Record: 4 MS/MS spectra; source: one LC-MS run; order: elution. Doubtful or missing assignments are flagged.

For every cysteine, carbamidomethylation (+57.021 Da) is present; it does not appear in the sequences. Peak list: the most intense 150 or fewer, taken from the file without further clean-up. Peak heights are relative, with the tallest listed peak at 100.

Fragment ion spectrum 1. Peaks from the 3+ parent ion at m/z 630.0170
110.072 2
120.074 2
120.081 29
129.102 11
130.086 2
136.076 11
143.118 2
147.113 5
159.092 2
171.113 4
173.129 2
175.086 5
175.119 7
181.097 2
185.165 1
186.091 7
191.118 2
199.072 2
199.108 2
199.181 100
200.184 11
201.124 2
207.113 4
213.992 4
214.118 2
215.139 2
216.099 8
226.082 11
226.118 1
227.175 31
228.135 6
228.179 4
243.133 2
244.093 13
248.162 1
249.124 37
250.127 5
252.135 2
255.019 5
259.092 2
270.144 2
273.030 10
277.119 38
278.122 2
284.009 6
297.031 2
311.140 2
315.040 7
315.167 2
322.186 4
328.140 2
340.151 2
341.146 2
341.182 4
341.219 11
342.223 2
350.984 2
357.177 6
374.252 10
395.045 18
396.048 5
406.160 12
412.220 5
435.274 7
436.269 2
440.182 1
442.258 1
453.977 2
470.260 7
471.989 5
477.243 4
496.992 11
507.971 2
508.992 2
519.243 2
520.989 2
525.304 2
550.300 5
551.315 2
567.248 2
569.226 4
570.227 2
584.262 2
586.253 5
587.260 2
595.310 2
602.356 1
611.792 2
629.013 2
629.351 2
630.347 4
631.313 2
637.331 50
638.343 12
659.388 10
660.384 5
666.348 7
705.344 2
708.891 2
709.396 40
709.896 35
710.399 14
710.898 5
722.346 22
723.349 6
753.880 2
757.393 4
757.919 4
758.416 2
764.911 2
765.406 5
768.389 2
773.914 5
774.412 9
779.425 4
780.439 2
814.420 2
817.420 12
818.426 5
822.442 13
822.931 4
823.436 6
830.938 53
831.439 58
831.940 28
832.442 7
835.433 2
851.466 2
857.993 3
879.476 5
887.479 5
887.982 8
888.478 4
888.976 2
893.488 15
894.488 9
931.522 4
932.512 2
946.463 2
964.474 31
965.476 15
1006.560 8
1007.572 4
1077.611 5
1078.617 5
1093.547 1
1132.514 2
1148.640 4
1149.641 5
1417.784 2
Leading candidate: IINEPTAAAIAYGLDKKV picked at isotope +1
P(correct): 90%
Could also be: n/a
Molecular formula: C86H143N21O26
Peaks accounted for: 199.181: a2, 831.439: y16²⁺ 13C, 830.938: y16²⁺, 709.396: y14²⁺, 709.896: y14²⁺ 13C, 227.175: b2, 831.940: y16²⁺ 13C2, 893.488: y8, 710.399: y14²⁺ 13C2, 341.219: b3, 200.184: a2 13C, 136.076: Imm-Y, 659.388: y6, 774.412: y15²⁺ 13C, 894.488: y8 13C, 887.982: y17²⁺ 13C, 1006.560: y9, 470.260: b4, 832.442: y16²⁺ 13C3, 1077.611: y10, 1078.617: y10 13C, 765.406: y15-NH3²⁺, 773.914: y15²⁺, 1149.641: y11 13C, 887.479: y17²⁺, 710.898: y14²⁺ 13C3, 228.179: b2 13C, 1007.572: y9 13C, 888.478: y17²⁺ 13C2, 1148.640: y11, 1417.784: y14, 342.223: b3 13C, 764.911: y15-H2O²⁺, 888.976: y17²⁺ 13C3, 442.258: a4

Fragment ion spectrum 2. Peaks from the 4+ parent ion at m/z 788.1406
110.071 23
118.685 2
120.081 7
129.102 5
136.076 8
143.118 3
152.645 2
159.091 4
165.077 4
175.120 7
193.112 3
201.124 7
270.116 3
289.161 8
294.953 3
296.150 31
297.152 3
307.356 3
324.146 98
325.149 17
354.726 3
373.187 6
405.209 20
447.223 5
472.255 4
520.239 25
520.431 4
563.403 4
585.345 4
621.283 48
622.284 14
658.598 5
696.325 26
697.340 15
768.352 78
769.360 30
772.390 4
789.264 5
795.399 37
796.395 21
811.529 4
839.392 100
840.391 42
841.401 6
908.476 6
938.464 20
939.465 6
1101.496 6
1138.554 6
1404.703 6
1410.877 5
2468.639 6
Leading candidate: (pyro)-QQGRVEILANDQGNRTTPSYVAFTDTER
P(correct): 90%
Could also be: n/a
Molecular formula: C133H209N41O48
Peaks accounted for: 839.392: y7, 768.352: y6, 621.283: y5, 840.391: y7 13C, 769.360: y6 13C, 520.239: y4, 938.464: y8, 405.209: y3, 622.284: y5 13C, 136.076: Imm-Y, 175.120: y1, 120.081: Imm-F, 841.401: y7 13C2, 939.465: y8 13C, 447.223: int. PSYV

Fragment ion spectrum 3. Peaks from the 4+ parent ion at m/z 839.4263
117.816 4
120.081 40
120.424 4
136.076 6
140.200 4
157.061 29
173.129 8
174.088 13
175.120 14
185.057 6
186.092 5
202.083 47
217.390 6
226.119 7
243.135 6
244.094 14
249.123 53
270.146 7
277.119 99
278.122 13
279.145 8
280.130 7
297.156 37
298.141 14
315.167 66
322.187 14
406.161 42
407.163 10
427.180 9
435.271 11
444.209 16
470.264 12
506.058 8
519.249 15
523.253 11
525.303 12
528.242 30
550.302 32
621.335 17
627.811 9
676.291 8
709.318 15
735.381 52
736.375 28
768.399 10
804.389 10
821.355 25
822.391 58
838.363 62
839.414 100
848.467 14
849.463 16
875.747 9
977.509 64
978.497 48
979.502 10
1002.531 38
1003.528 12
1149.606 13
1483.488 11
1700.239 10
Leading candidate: IDSLYEGIDFYTSITRARFEELNADLFR
P(correct): 90%
Could also be: n/a
Molecular formula: C152H228N38O48
Peaks accounted for: 977.509: y8, 735.381: y6, 406.161: int. FEE, 120.081: Imm-F, 550.302: y4, 621.335: y5, 519.249: int. FEEL, 848.467: y7, 322.187: y2, 175.120: y1, 298.141: b3-H2O, 435.271: y3, 407.163: int. FEE 13C, 136.076: Imm-Y

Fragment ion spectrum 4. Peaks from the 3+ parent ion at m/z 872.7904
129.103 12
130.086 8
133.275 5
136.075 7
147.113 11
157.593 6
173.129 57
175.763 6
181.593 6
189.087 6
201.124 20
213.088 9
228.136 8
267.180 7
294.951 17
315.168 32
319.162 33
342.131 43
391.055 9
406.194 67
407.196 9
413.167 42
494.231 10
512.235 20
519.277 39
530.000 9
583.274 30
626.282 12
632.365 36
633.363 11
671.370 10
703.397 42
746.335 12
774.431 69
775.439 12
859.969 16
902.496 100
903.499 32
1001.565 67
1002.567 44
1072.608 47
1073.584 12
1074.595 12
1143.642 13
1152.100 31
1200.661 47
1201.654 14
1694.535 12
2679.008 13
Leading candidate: LNKSIN(deam)PDEAVAYGAAVQAAILSGDK
P(correct): 75%
Could also be: LN(deam)KSINPDEAVAYGAAVQAAILSGDK - 20%
Too few site-determining ions to place the modification firmly.
Peaks accounted for for the leading candidate: 902.496: y9, 774.431: y8, 1001.565: y10, 406.194: y4, 173.129: int. SI-CO, 1200.661: y13, 1072.608: y11, 1002.567: y10 13C, 342.131: int. PDE, 703.397: y7, 413.167: int. PDEA, 519.277: y5, 632.365: y6, 319.162: y3, 903.499: y9 13C, 583.274: int. PDEAVA, 201.124: int. SI, 512.235: int. PDEAV, 1201.654: y13 13C, 1143.642: y12, 129.103: y1-H2O, 775.439: y8 13C, 147.113: y1, 633.363: y6 13C, 671.370: b6, 213.088: int. N(deam)P, 407.196: y4 13C, 228.136: b2, 130.086: y1-NH3, 136.075: Imm-Y

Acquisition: organism=Homo sapiens. Tandem mass spectra were obtained by HCD.